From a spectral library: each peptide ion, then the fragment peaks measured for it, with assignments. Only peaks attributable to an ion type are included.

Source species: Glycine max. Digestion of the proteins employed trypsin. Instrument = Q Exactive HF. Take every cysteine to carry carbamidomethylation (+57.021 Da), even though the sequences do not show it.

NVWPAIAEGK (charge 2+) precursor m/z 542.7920
{685.39, 29} [y7] | {517.30, 7} [y5] | {404.21, 11} [y4] | {353.22, 8} [int PAIA] | {282.18, 7} [int PAI] | {214.12, 20} [b2] |
{204.13, 15} [y2] | {186.12, 71} [a2] | {169.10, 25} [int PA] | {159.09, 50} [W immonium] | {147.11, 14} [y1] | {141.10, 14} [int PA-CO] |
{130.09, 9} [y1-NH3] | {129.10, 21} [y1-H2O] | {102.06, 8} [E immonium] | {86.10, 100} [L/I immonium] | {84.08, 17} [K-NH3 immonium] | {84.04, 9} [E-H2O immonium]
Certainty: very high

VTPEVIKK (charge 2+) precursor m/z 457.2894
{713.45, 33} [y6] | {616.40, 9} [y5] | {487.36, 12} [y4] | {439.25, 10} [int PEVI] | {357.23, 52} [y6++] | {348.23, 9} [y6-H2O++] |
{326.17, 33} [int PEV] | {275.21, 11} [y2] | {227.10, 19} [int PE] | {201.12, 37} [b2] | {199.11, 11} [int TP] | {173.13, 64} [a2] |
{147.11, 19} [y1] | {130.09, 11} [y1-NH3] | {129.10, 37} [y1-H2O] | {86.10, 12} [L/I immonium] | {84.08, 19} [K-NH3 immonium] | {84.04, 8} [E-H2O immonium] |
{74.06, 34} [T immonium] | {72.08, 61} [V immonium] | {70.07, 100} [P immonium]
Certainty: very high

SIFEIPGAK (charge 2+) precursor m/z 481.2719
{761.42, 12} [y7] | {614.35, 4} [y6] | {596.34, 1} [y6-H2O] | {485.31, 10} [y5] | {390.20, 1} [int IFE] | {372.22, 59} [y4] |
{354.21, 3} [y4-H2O] | {277.12, 13} [int FE] | {275.17, 4} [y3] | {249.12, 7} [int FE-CO] | {226.12, 8} [int PGA] | {218.15, 4} [y2] |
{201.12, 14} [b2] | {200.14, 2} [y2-H2O] | {173.13, 100} [a2] | {155.08, 3} [int PG] | {147.11, 5} [y1] | {130.09, 3} [y1-NH3] |
{129.10, 8} [y1-H2O] | {120.08, 34} [F immonium] | {102.06, 2} [E immonium] | {86.10, 48} [L/I immonium] | {84.08, 5} [K-NH3 immonium] | {84.05, 3} [E-H2O immonium] |
{70.07, 18} [P immonium]
Certainty: very high

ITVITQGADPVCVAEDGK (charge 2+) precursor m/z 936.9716
{1559.74, 12} [y15] | {1446.64, 28} [y14] | {1328.58, 18} [y13-NH3] | {1217.55, 42} [y12] | {1160.53, 6} [y11] | {1089.49, 23} [y10] |
{974.46, 82} [y9] | {778.34, 33} [y7] | {618.31, 17} [y6] | {527.26, 6} [int PVCVA] | {519.24, 41} [y5] | {510.33, 4} [b5-H2O] |
{456.23, 5} [int PVCV] | {448.20, 5} [y4] | {430.19, 11} [y4-H2O] | {427.29, 12} [b4] | {415.26, 5} [int TVIT] | {399.30, 13} [a4] |
{372.15, 5} [int QGAD] | {357.16, 13} [int PVC] | {319.16, 16} [y3] | {314.21, 33} [b3] | {296.20, 100} [b3-H2O] | {230.11, 15} [int TQ] |
{215.14, 36} [b2] | {204.13, 14} [y2] | {201.12, 17} [int TV] | {197.13, 54} [b2-H2O] | {187.14, 12} [a2] | {129.10, 4} [y1-H2O]
Certainty: very high

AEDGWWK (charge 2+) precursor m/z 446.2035
{820.36, 4} [y6] | {576.29, 16} [y4] | {519.27, 4} [y3] | {359.13, 18} [int DGW] | {333.19, 50} [y2] | {316.17, 8} [y2-NH3] |
{315.18, 4} [y2-H2O] | {244.11, 5} [int GW] | {201.09, 32} [b2] | {173.09, 100} [a2] | {159.09, 73} [W immonium] | {147.11, 20} [y1] |
{130.09, 9} [y1-NH3] | {129.10, 12} [y1-H2O] | {102.06, 49} [E immonium] | {84.08, 10} [K-NH3 immonium] | {84.04, 10} [E-H2O immonium]
Certainty: very high

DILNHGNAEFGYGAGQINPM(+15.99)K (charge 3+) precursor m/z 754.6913
{1168.54, 50} [b11] | {1111.51, 19} [b10] | {964.45, 62} [b9] | {931.46, 38} [y9] | {867.47, 37} [y9-CH4SO] | {835.41, 29} [b8] |
{803.41, 40} [y7] | {739.41, 32} [y7-CH4SO] | {650.32, 18} [b6] | {618.33, 18} [y5] | {593.30, 14} [b5] | {505.25, 38} [y4] |
{441.24, 21} [y4-CH4SO] | {429.21, 13} [y8-NH3++] | {391.20, 100} [y3] | {327.20, 43} [y3-CH4SO] | {294.15, 15} [y2] | {278.11, 12} [int GYG] |
{245.09, 19} [int PM(+15.99)] | {229.12, 22} [b2] | {221.09, 16} [int GY] | {201.12, 76} [a2] | {193.10, 23} [int GY-CO] | {186.09, 27} [int NA]
Certainty: very high